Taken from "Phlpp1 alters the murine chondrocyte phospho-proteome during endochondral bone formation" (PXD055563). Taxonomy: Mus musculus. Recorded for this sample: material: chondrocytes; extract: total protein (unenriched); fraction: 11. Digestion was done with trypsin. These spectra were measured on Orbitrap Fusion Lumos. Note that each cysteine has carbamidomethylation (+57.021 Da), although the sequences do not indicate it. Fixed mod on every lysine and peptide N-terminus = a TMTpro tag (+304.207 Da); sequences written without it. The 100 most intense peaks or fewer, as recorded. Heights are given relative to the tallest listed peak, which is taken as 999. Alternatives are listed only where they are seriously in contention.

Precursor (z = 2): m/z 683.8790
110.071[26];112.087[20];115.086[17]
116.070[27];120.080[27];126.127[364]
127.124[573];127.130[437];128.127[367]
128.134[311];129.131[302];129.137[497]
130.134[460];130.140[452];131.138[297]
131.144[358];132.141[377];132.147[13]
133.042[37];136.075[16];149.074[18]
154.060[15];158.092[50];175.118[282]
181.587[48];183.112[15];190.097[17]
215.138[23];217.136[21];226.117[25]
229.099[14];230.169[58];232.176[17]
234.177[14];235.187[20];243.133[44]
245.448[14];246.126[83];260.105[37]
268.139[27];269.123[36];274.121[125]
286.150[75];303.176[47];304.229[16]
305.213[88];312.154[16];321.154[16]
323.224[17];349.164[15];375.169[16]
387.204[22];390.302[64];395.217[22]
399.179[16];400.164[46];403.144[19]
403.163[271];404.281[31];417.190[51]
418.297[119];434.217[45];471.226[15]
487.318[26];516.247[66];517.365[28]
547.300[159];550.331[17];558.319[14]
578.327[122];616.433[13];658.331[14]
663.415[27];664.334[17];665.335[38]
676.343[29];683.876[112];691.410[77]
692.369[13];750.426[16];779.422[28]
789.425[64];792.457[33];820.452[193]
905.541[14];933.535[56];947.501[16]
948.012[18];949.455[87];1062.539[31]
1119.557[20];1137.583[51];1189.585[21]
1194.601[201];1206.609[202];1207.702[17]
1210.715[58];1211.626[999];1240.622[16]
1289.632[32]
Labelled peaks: 175.118: y1 | 303.176: y2 | 434.217: y3 | 547.300: y4 | 676.343: y5 | 789.425: y6 | 395.217: y6++ | 949.455: y7 | 418.297: b1 | 578.327: b2 | 691.410: b3 | 820.452: b4 | 933.535: b5 | 158.092: y1-NH3 | 286.150: y2-NH3 | 417.190: y3-NH3 | 658.331: y5-H2O | 390.302: a1 | 550.331: a2 | 663.415: a3 | 792.457: a4 | 905.541: a5 | 683.876: p++ | 403.163: int. CLE | 516.247: int. CLEI | 112.087: imm. R-NH3 | 133.042: imm. C(cam) | 305.213: cleaved tag | 126.127: tag reporter | 127.124: tag reporter | 127.130: tag reporter | 128.127: tag reporter | 128.134: tag reporter | 129.131: tag reporter | 129.137: tag reporter | 130.134: tag reporter | 130.140: tag reporter | 131.138: tag reporter | 131.144: tag reporter | 132.141: tag reporter | 132.147: tag reporter
Likeliest peptide: ICLEIMQR
Est. probability: 99%
Mods: only the fixed ones | Elemental formula: C52[13C]7H104N14[15N]2O16S2 | Calculated mass: 1365.7433 Da | Precursor error: +0.1 ppm | Matched intensity: 71% | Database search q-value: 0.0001 | From protein: Vigilin (Hdlbp, Q8VDJ3) | Taxon: Mus musculus | Neutral mass: 1365.743 Da | Order not fixed by the main ion series: none